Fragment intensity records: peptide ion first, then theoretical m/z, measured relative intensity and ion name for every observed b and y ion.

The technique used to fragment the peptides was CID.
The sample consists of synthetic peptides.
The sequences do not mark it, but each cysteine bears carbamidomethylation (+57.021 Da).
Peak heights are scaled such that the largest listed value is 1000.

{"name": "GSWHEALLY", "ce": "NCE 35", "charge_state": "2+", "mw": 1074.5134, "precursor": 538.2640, "MZ": [182.081,295.165,299.124,331.140,373.198,391.185,408.249,447.727,466.237,468.199,479.286,509.753,597.242,608.329,668.279,745.388,781.363,894.447,931.467,1018.499], "int": [328,340,1,1,3,24,32,396,17,38,5,66,14,9,83,8,590,1000,9,1], "assignment": ["y1","y2","b5++","b3","y6++","b7++","y3","b8++","y7++","b4","y4","y8++","b5","y5","b6","y6","b7","b8","y7","y8"]}

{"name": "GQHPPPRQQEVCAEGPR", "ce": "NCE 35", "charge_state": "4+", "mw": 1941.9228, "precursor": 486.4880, "MZ": [136.589,162.077,165.100,175.119,186.087,229.622,257.473,259.130,265.140,272.172,300.160,323.146,329.193,342.846,345.155,385.860,394.690,418.883,420.199,443.882,458.236,459.211,472.226,476.233,495.905,513.765,517.252,529.273,538.920,540.935,557.927,578.286,586.622,587.269,590.278,614.305,627.821,665.320,689.304,707.836,743.354,762.373,770.406,788.372,807.876,810.899,836.386,879.429,917.415,943.458,1173.532], "int": [2,4,2,35,18,29,11,9,92,69,1,18,496,15,330,318,260,529,50,61,492,173,1000,21,211,34,9,737,553,45,122,857,26,16,25,71,984,27,547,460,272,7,5,27,8,1,1,1,3,1,1], "assignment": ["y2++","b3++","y3++","y1","b2","y4++","b7+++","b5++","y5++","y2","b8+++","b3","y3","b9+++","y6++","b10+++","y7++","b11+++","b4","y11+++","y4","y8++","b12+++","y12+++","b13+++","b9++","b5","y5","b14+++","y14+++","b15+++","b10++","y15+++","y10++","b16+++","b6","b11++","y11++","y6","b12++","b13++","y13++","b7","y7","b14++","y14++","b15++","y15++","y8","y16++","y10"]}

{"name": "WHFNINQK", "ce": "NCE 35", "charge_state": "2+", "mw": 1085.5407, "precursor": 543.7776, "MZ": [251.653,275.171,293.132,324.146,349.674,382.208,389.214,406.696,450.738,471.214,502.298,585.257,616.341,698.341,763.410,812.384,900.469,940.442], "int": [8,18,1,730,1,1,96,8,602,159,39,28,216,106,1000,51,63,65], "assignment": ["y4++","y2","b4++","b2","b5++","y6++","y3","b6++","y7++","b3","y4","b4","y5","b5","y6","b6","y7","b7"]}